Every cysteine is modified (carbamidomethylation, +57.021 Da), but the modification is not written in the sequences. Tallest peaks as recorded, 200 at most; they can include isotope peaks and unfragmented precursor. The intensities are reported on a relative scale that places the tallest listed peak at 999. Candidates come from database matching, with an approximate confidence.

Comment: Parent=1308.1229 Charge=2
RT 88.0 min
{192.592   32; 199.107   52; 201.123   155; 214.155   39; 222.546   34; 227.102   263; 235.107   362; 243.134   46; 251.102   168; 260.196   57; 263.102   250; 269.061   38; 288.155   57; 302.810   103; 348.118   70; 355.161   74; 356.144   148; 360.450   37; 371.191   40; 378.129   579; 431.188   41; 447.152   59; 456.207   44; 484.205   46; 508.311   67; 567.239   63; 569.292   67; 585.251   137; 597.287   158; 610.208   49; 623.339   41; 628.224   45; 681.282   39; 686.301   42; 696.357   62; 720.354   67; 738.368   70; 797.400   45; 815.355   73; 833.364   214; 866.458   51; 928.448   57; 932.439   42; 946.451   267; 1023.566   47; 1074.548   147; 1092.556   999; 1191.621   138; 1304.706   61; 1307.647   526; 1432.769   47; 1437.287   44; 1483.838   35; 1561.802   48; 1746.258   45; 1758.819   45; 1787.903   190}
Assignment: DFDYSVTPEEGALVPEKDDTFLK
Chance of being right: 0.99
PTMs: none
Molecular formula: C118H175N25O42
Monoisotopic mass: 2614.2326 Da
Precursor error: -0.5 ppm
Intensity explained: 66%
Bond coverage: 14 of 22
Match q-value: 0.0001
Species: Saccharomyces cerevisiae
Precursor neutral mass: 2614.231 Da
Marked peaks:
* 260.196 = y2 +LK
* 508.311 = y4 +TF
* 623.339 = y5 +D
* 738.368 = y6 +D
* 866.458 = y7 +K
* 1092.556 = y9 +PE
* 1191.621 = y10 +V
* 1304.706 = y11 +L
* 1432.769 = y13 +GA
* 1561.802 = y14 +E
* 1787.903 = y16 +PE
* 263.102 = b2 +DF
* 378.129 = b3 +D
* 628.224 = b5 +YS
* 720.354 = y6-H2O
* 1074.548 = y9-H2O
* 610.208 = b5-H2O
* 235.107 = a2
* 199.107 = internal-TP
* 201.123 = internal-VT
* 227.102 = internal-PE
* 251.102 = internal-YS
* 288.155 = internal-SVT
* 356.144 = internal-PEE
* 371.191 = internal-EGAL
* 484.205 = internal-PEEGA
* 585.251 = internal-PEKDD
* 597.287 = internal-PEEGAL
* 686.301 = internal-PEKDDT

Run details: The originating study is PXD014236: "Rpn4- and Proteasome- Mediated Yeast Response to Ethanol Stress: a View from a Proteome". The biological source of the sample is Saccharomyces cerevisiae. Conditions of this sample: medium: YPD. Proteins were digested with trypsin. Note that the instrument was Q Exactive HF.